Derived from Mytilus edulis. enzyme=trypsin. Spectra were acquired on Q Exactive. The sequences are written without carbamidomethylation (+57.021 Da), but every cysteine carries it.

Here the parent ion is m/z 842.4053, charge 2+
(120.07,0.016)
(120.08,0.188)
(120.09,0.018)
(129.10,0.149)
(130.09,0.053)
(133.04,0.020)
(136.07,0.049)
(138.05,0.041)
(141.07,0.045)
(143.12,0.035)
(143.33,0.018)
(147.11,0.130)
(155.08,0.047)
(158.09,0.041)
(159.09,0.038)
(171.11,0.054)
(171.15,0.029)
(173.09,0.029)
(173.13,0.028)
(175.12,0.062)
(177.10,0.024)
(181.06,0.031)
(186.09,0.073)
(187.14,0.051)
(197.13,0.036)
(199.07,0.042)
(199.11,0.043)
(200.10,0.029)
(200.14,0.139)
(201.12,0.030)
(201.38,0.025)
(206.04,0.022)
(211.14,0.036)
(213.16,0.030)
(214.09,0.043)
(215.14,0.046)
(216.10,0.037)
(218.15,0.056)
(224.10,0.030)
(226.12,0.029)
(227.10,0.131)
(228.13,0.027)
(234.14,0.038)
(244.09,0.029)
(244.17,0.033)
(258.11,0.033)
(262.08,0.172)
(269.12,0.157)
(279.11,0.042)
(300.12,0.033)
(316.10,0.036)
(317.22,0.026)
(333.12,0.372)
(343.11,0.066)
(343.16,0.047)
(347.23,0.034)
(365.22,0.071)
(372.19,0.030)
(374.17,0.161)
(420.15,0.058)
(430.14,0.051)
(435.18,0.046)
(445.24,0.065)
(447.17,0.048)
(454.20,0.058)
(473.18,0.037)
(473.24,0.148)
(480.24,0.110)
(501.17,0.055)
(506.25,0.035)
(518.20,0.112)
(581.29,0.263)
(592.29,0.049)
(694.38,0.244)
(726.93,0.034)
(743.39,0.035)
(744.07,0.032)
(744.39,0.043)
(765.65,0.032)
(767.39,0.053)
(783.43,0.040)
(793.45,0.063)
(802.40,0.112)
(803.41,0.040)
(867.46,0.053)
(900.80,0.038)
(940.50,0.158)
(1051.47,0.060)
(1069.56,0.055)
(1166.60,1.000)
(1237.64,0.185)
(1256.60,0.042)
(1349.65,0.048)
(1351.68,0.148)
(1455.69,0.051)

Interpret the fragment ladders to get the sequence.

The precursor appears at m/z 842.4053 with charge 2+; its neutral mass is 1682.796 Da.

Start at 19.018 (water plus a proton) and follow the y series from the C-terminus:
y1 147.11: +128.09 = K
y2 218.15: +71.04 = A
y3 365.22: +147.07 = F
y4 480.24: +115.02 = D
y5 581.29: +101.05 = T
y6 694.38: +113.09 = L/I
y7 793.45: +99.07 = V
y8 940.50: +147.05 = F
y9 1069.56: +129.06 = E
y10 1166.60: +97.04 = P
y11 1237.64: +71.04 = A
y12 1351.68: +114.04 = N
What is left from the last y ion to MH+: 332.12 = an unread stretch

Series: b; read from: N-terminus; start: a proton (1.007):
b2 186.09: +185.08 = possibly A + N, or G + Q (order not shown)
b3 333.12: +147.03 = M(+15.99)
b4 447.17: +114.05 = N
b5 518.20: +71.03 = A

Partial sequence: [gap 185.08]M(ox)NAPEFVLTDFAK. L stands for leucine or isoleucine, which have the same mass.

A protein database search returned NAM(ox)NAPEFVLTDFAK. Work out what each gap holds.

185.08: NA, 185.080 by calculation
Calculated mass 1682.797 Da; observed 1682.796 Da.

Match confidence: confident, 99%
Fragment ions:
* 1166.60 = y10+
* 333.12 = b3+
* 581.29 = y5+
* 694.38 = y6+
* 120.08 = Imm-F
* 1237.64 = y11+
* 262.08 = M(ox)N internal
* 374.17 = PEF internal
* 940.50 = y8+
* 269.12 = b3-CH4SO+
* 129.10 = y1-H2O+
* 473.24 = PEFV internal
* 1351.68 = y12+
* 200.14 = y2-H2O+
* 227.10 = PE internal
* 147.11 = y1+
* 518.20 = b5+
* 480.24 = y4+
* 186.09 = b2+
* 365.22 = y3+
* 793.45 = y7+
* 454.20 = b5-CH4SO+
* 218.15 = y2+
* 501.17 = b5-NH3+
* 1069.56 = y9+
* 130.09 = y1-NH3+
* 430.14 = b4-NH3+
* 187.14 = LT-CO internal
* 447.17 = b4+
* 215.14 = LT internal
* 199.11 = PE-CO internal
* 158.09 = a2+
* 197.13 = LT-H2O internal
* 316.10 = b3-NH3+
* 201.12 = y2-NH3+
* 213.16 = VL internal